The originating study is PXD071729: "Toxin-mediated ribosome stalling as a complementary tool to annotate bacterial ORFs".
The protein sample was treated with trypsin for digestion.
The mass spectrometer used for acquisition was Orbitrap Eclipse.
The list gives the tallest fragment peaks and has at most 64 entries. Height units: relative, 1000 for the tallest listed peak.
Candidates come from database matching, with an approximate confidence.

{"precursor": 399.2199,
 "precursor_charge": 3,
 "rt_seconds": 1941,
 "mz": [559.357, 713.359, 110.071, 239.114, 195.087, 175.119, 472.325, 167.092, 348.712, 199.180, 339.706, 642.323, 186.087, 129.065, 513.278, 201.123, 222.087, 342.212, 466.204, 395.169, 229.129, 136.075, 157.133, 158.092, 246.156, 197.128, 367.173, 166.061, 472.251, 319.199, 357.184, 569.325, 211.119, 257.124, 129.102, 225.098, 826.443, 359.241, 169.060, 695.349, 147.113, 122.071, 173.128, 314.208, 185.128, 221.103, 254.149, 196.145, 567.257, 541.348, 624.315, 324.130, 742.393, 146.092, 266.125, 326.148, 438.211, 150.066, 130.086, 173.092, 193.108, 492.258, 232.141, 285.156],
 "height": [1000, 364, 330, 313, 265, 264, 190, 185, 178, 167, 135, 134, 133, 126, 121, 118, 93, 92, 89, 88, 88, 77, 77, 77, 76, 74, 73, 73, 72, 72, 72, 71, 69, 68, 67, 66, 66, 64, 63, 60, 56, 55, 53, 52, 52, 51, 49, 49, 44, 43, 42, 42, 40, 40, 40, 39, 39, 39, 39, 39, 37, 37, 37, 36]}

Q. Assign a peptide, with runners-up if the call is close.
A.
  AGQLIAEGHATK (firm)

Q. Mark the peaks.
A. 110.071 imm. H, 129.065 b2, 129.102 y1-H2O, 130.086 y1-NH3, 147.113 y1, 229.129 a3, 239.114 b3-H2O, 257.124 b3, 266.125 internal-GHA, 319.199 y3, 324.130 internal-EGH, 357.184 y7++, 367.173 internal-GHAT, 395.169 internal-AEGH, 513.278 y5, 624.315 y6-H2O, 642.323 y6, 695.349 y7-H2O, 713.359 y7, 826.443 y8
Likely also present: THSLLAR [z=2] - 175.119 y1, 246.156 y2, 326.148 b3, 359.241 y3, 472.325 y4, 559.357 y5